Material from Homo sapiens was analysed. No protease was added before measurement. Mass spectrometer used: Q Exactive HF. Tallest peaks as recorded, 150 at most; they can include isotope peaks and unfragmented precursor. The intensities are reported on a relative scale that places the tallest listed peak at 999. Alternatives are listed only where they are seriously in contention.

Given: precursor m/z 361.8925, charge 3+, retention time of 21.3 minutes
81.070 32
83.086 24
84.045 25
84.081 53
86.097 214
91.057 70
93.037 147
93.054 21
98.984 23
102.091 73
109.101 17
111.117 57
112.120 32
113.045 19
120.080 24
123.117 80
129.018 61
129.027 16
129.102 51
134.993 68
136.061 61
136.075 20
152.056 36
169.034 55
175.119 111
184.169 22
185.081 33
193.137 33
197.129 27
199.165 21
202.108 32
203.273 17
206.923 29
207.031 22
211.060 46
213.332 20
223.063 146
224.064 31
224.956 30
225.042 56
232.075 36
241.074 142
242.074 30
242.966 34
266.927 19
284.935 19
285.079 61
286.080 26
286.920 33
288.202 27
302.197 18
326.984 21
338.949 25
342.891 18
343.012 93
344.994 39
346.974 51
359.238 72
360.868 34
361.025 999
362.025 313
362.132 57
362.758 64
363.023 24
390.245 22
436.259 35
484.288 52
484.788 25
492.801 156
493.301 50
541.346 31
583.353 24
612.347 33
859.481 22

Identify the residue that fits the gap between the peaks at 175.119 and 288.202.
A difference of 113.083 is observed; it matches leucine or isoleucine (L/I), residue mass 113.084.

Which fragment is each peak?
175.12 = y(1) +R | 288.20 = y(2) +L | 359.24 = y(3) +A | 436.26 = y(7)²⁺ | 492.80 = y(8)²⁺ +L | 484.29 = b(4) | 612.35 = b(5) +Q | 583.35 = y(5)-NH3 | 84.05 = immonium Q-NH3 | 86.10 = immonium L/I | 493.30 = y(8)²⁺+i

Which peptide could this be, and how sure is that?
VLRDQLALR
P(correct): 99%